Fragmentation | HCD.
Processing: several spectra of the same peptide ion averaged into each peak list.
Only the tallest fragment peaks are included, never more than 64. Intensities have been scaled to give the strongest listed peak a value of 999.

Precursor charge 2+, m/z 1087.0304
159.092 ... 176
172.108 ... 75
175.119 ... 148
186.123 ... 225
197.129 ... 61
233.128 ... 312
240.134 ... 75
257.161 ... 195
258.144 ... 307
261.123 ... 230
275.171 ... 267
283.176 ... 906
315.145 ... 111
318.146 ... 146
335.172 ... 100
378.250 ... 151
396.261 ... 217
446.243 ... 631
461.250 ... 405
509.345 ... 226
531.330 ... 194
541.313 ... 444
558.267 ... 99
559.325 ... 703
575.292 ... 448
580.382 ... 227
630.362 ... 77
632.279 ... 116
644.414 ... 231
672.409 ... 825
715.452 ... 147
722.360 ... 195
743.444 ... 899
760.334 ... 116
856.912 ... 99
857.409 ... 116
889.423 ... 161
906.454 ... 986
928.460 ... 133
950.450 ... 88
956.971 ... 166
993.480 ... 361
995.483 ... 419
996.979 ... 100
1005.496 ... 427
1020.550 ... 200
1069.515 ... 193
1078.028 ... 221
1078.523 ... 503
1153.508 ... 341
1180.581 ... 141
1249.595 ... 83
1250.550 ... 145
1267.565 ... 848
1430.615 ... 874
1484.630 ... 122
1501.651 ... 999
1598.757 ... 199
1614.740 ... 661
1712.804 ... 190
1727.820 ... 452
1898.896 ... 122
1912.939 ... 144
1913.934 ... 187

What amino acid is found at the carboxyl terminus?
Lysine [K].

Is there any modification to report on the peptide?
Yes, the peptide bears carbamidomethylation on C10.

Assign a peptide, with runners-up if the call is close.
YPGKLLAYNC[Carbamidomethyl]SPSFNWQK
Confidence: 0.99
Lower-ranked matches: n/a

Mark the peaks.
immonium W 159.092, internal GK 186.123, a2 233.128, y2-H2O 257.161, y2-NH3 258.144, b2 261.123, y2 275.171, internal PGK 283.176, internal WQ 315.145, b3 318.146, internal PGKL 396.261, b4 446.243, y3 461.250, internal PGKLL 509.345, a5 531.330, b5-H2O 541.313, y4-NH3 558.267, b5 559.325, y4 575.292, internal PGKLLA 580.382, internal PSFNW 632.279, a6 644.414, b6 672.409, a7 715.452, y5 722.360, b7 743.444, internal PSFNWQ 760.334, b15^2+ 856.912, b15^2+ 13C 857.409, y7-NH3 889.423, y7 906.454, y15^2+ 928.460, y16^2+ 956.971, y8 993.480, y17-NH3^2+ 996.979, y17^2+ 1005.496, b9 1020.550, parent-H2O^2+ 1078.028, parent-NH3^2+ 1078.523, y9 1153.508, b10 1180.581, b11-H2O 1249.595, y11 1430.615, y12-NH3 1484.630, y12 1501.651, b14 1598.757, y13 1614.740, b15 1712.804, y14 1727.820, b16 1898.896, y16 1912.939, y16 13C 1913.934

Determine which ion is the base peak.
The identity of the m/z 1501.651 peak is y12: the last 12 residues (AYNCSPSFNWQK), charge 1+.

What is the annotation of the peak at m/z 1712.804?
The ion observed at m/z 1712.804 is b15. It represents the first 15 residues (YPGKLLAYNCSPSFN), charge 1+.